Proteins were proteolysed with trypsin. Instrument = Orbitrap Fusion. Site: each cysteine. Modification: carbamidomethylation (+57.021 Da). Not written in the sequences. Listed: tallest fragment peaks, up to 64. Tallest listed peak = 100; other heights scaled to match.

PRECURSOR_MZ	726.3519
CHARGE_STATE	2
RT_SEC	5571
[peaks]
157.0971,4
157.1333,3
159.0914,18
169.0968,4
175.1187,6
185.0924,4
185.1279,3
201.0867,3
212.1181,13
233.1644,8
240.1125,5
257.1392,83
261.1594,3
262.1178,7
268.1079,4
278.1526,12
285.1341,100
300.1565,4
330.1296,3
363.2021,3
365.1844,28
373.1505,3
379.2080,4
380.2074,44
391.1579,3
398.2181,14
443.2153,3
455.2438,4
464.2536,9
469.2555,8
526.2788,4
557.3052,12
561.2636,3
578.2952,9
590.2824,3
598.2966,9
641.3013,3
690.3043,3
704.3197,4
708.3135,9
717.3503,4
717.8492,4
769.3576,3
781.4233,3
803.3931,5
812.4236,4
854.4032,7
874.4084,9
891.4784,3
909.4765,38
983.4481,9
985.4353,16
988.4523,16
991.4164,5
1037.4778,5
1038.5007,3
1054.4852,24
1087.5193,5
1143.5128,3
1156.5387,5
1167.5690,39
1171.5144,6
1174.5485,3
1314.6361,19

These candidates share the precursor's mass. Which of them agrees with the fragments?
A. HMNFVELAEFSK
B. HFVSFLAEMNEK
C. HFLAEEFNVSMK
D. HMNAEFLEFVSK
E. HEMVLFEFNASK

C.

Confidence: 99%
Ions assigned: 157.1333 is int LA-CO; 185.1279 is int LA; 201.0867 is int AE; 233.1644 is int FL-CO; 257.1392 is a2; 261.1594 is int FL; 262.1178 is int FN; 278.1526 is y2; 285.1341 is b2; 330.1296 is int AEE; 365.1844 is y3; 373.1505 is int EFN-H2O; 380.2074 is b3-H2O; 391.1579 is int EFN; 398.2181 is b3; 443.2153 is int LAEE; 464.2536 is y4; 469.2555 is b4; 561.2636 is y5-NH3; 578.2952 is y5; 598.2966 is b5; 717.3503 is p-H2O++; 717.8492 is p-H2O++ isotope; 854.4032 is y7; 874.4084 is b7; 983.4481 is y8; 988.4523 is b8; 1054.4852 is y9; 1087.5193 is b9; 1156.5387 is b10-H2O; 1167.5690 is y10; 1174.5485 is b10; 1314.6361 is y11